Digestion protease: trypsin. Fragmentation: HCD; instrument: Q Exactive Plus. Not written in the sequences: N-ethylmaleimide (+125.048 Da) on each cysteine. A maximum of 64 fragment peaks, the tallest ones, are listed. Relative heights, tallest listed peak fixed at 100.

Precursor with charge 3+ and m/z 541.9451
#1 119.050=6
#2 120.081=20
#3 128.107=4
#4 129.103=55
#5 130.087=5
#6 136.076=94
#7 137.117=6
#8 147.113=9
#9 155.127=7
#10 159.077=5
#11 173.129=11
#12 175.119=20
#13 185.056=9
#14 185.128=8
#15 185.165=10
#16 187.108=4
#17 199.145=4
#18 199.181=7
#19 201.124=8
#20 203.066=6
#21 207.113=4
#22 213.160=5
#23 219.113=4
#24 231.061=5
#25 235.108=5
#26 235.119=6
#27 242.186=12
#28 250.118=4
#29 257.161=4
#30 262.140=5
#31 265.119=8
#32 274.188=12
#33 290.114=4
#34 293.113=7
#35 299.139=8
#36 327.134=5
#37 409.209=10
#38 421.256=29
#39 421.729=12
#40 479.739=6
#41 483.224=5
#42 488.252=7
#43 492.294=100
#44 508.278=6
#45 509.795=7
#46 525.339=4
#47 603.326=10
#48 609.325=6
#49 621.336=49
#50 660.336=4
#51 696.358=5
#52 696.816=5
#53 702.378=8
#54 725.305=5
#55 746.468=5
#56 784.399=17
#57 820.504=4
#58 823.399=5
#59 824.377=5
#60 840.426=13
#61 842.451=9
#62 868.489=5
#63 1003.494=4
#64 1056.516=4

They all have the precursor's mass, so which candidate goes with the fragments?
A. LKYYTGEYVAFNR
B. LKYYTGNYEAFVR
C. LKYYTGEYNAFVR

Answer B: LKYYTGNYEAFVR. b and y ions matched in the spectrum: 3 for A, 10 for B and 6 for C.

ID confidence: 0.99
Annotated peaks:
ion	m/z
immonium F	120.081
immonium Y	136.076
int(TG)	159.077
y1	175.119
int(AF)	219.113
b2	242.186
y2-NH3	257.161
int(YT)	265.119
y2	274.188
int(YE)	293.113
int(YY-CO)	299.139
int(YY)	327.134
y3	421.256
y4	492.294
y5-H2O	603.326
y5	621.336
y6	784.399
b7-NH3	823.399
b7	840.426
b8	1003.494
y9	1056.516